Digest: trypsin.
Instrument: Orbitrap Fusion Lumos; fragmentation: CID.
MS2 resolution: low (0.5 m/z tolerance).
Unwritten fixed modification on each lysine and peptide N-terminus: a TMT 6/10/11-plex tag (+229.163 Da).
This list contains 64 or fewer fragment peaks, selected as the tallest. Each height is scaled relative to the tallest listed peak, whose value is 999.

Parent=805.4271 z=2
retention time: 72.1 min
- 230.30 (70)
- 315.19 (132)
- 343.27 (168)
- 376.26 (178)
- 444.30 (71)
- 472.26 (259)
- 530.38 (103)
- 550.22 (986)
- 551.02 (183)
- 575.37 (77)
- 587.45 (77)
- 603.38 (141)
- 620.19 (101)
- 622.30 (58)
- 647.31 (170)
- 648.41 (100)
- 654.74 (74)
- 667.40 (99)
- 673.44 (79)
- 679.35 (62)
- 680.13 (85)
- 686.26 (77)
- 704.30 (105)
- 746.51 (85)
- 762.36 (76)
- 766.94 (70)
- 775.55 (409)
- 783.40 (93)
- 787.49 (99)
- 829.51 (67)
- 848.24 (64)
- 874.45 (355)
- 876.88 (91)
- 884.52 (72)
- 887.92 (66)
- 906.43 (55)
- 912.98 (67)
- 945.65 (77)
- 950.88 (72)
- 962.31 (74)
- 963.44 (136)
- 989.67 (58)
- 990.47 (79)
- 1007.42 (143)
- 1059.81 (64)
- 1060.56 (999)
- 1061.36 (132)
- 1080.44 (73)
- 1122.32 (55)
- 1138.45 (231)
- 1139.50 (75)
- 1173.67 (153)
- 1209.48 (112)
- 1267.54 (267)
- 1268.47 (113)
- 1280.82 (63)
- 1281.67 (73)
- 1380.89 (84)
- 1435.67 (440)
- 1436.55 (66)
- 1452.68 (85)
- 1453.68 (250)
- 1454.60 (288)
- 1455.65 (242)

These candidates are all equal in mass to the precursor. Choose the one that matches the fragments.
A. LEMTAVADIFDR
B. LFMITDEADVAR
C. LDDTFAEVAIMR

Option A: LEMTAVADIFDR.

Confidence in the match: 99%
Annotation:
1060.56: b8
550.22: y4
1435.67: b11
775.55: b5
874.45: b6
1267.54: y11
472.26: b2
1138.45: y10
551.02: y4 13C
647.31: y5-H2O
343.27: b1
1173.67: b9
1007.42: y9
603.38: b3
315.19: a1
1268.47: y11 13C
704.30: b4
990.47: y9-NH3
575.37: a3
945.65: b7
686.26: b4-H2O
1139.50: y10 13C
444.30: a2
1436.55: b11 13C
906.43: y8